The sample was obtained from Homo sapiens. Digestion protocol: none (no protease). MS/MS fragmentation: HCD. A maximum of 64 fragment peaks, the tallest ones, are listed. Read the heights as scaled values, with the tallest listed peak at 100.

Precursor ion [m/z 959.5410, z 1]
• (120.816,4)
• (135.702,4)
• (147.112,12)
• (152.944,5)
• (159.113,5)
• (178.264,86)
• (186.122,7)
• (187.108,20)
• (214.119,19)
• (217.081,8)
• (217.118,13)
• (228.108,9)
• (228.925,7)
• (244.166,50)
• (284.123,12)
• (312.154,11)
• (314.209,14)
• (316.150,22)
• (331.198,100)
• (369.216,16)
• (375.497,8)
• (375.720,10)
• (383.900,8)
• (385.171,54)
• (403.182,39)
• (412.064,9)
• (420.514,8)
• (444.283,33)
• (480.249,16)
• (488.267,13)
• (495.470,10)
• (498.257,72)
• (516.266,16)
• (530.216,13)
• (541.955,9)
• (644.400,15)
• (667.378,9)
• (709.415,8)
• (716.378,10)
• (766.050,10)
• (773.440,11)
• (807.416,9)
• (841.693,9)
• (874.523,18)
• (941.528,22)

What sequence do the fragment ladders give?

Charge 1+ and m/z 959.5410 put the neutral mass of the precursor at 958.534 Da.

y series, C-terminal residue first, counted from water plus a proton (19.018):
y1 147.112: +128.094 = K
y2 244.166: +97.054 = P
y3 331.198: +87.032 = S
y4 444.283: +113.085 = L/I
y6 644.400: +200.117 = tentatively L/I + S, or T + V, order unknown
y7 773.440: +129.040 = E
Last y ion to MH+: 186.10 = tentatively S + V, order unknown

The b series is read from the N-terminus and starts from a proton (1.007):
b2 187.108: +186.101 = tentatively S + V, order unknown
b3 316.150: +129.042 = E
b4 403.182: +87.032 = S
b5 516.266: +113.084 = L/I
b7 716.378: +200.112 = tentatively L/I + S, or T + V, order unknown
Taking water and the last b ion from MH+ leaves 225.15 = tentatively K + P, order unknown

Combined: <186.101>ESLLSPK. These steps give only the mass of each gap. Leu and Ile weigh the same, so both are written L.

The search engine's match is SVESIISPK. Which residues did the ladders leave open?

- SV: calculated 186.100, observed 186.101
Its calculated mass is 958.534 Da, and the precursor gives 958.534.

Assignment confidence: high
Matched peaks: 147.11 = y1; 244.17 = y2; 331.20 = y3; 444.28 = y4; 644.40 = y6; 773.44 = y7; 187.11 = b2; 316.15 = b3; 403.18 = b4; 516.27 = b5; 716.38 = b7; 385.17 = b4-18; 498.26 = b5-18; 159.11 = a2; 941.53 = precursor-18; 217.08 = ES internal; 314.21 = SII internal